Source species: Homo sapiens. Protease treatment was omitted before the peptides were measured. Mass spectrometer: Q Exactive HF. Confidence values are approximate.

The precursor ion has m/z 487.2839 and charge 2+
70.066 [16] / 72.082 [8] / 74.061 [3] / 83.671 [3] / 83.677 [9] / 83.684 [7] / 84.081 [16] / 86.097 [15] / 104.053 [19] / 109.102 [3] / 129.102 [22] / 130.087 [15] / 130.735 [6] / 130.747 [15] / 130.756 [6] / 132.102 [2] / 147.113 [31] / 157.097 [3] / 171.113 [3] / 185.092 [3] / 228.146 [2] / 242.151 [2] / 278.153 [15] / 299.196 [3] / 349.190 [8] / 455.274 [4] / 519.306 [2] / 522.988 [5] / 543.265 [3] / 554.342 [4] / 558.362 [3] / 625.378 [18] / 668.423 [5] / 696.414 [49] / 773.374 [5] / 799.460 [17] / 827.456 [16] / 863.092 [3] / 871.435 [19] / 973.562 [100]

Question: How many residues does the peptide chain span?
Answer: 9 residues in total.

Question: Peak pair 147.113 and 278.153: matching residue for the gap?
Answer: The spacing of 131.040 matches methionine (M), whose residue mass is 131.040.

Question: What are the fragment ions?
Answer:
| m/z | ion |
|---|---|
| 147.113 | y1+ +K |
| 278.153 | y2+ +M |
| 349.190 | y3+ +A |
| 228.146 | b2+ +AR |
| 455.274 | b4+ +NI |
| 554.342 | b5+ +V |
| 625.378 | b6+ +A |
| 696.414 | b7+ +A |
| 827.456 | b8+ +M |
| 129.102 | y1-H2O+ |
| 130.087 | y1-NH3+ |
| 668.423 | a7+ |
| 799.460 | a8+ |
| 973.562 | parent+ |
| 171.113 | internal VA |
| 242.151 | internal VAA |
| 72.082 | immonium V |
| 84.081 | immonium K-NH3 |
| 86.097 | immonium L/I |
| 104.053 | immonium M |

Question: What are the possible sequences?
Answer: ARNIVAAMK
Estimated probability: 99%
Other candidates: nothing close